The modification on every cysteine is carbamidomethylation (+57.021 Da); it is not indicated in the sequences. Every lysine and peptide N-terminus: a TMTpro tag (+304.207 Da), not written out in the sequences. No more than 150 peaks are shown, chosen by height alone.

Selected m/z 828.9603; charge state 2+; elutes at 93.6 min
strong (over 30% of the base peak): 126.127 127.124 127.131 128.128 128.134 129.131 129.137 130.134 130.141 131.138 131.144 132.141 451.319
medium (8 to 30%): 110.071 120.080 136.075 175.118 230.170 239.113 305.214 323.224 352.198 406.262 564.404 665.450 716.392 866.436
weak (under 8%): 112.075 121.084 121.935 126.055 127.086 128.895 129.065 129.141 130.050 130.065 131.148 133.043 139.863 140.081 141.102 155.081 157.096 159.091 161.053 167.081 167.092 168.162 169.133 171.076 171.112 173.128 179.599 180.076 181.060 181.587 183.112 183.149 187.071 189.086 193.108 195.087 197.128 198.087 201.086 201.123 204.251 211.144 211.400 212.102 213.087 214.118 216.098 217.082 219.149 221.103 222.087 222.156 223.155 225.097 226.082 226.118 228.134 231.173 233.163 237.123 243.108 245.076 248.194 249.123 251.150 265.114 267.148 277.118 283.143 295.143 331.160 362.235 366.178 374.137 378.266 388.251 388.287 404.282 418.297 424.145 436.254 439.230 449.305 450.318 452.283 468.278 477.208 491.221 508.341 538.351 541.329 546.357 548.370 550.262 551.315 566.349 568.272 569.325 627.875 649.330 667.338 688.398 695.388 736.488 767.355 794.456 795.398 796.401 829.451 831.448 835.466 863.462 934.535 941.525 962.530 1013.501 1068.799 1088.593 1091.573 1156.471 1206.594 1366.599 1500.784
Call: TYFFVEDK - 99%
Molecular formula: C67[13C]14H119N11[15N]4O21
Calculated monoisotopic mass: 1655.9056 Da
Error: +0.3 ppm
Cleavages seen: 7 of 7
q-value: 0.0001
Protein's organism: Mus musculus
Neutral mass: 1655.906 Da
Residues the ladder does not order: none
Ions assigned:
immonium F 120.080
immonium F 13C 121.084
reporter ion 126.127
reporter ion 127.124
reporter ion 127.131
reporter ion 128.128
reporter ion 128.134
reporter ion 129.131
reporter ion 129.137
reporter ion 129.141
reporter ion 130.134
reporter ion 130.141
reporter ion 131.138
reporter ion 131.144
reporter ion 131.148
reporter ion 132.141
immonium Y 136.075
whole tag 305.214
a1 378.266
b1 406.262
y1 451.319
a2 541.329
b2-H2O 551.315
y2 566.349
b2 569.325
a3 688.398
y3 695.388
b3 716.392
y4 794.456
a4 835.466
b4 863.462
a5 934.535
y5 941.525
b5 962.530
y6 1088.593
b6 1091.573
b7 1206.594

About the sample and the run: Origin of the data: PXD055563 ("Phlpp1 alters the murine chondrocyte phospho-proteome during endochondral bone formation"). The sample originates from Mus musculus. Experimental condition: material: chondrocytes; extract: total protein (unenriched); fraction: 10. enzyme=trypsin. Instrument for these spectra: Orbitrap Fusion Lumos.